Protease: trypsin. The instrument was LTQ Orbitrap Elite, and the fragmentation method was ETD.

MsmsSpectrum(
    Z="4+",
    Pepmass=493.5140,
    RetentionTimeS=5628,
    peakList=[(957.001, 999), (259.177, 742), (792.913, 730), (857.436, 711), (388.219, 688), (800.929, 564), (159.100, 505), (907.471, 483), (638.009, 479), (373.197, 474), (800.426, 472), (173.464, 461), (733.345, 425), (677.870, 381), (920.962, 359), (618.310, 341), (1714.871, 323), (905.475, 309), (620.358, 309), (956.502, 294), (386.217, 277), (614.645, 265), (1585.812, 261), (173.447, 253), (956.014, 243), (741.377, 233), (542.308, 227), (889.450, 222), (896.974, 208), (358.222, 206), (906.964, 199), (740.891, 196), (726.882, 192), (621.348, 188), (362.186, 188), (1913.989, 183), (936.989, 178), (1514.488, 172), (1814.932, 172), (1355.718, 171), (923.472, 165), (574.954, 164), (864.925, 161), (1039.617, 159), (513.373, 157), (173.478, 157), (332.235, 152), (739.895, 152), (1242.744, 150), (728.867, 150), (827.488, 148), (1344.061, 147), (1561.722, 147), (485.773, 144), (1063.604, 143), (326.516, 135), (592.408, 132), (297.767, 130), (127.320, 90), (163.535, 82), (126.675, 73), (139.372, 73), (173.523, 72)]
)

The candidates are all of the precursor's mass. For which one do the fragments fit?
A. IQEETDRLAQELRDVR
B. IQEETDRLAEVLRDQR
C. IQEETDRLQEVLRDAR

Candidate A: IQEETDRLAQELRDVR.

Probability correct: 99%
Explained peaks: c2 (259.177), z13^2 (792.913), z14^2 (857.436), c3 (388.219), c13^2+i (800.929), z1 (159.100), c15^2 (907.471), z3 (373.197), c13^2 (800.426), c6 (733.345), z11^2 (677.870), c5 (618.310), c14 (1714.871), z10^2 (620.358), z6^2 (386.217), z15^3 (614.645), z9^2 (542.308), c7 (889.450)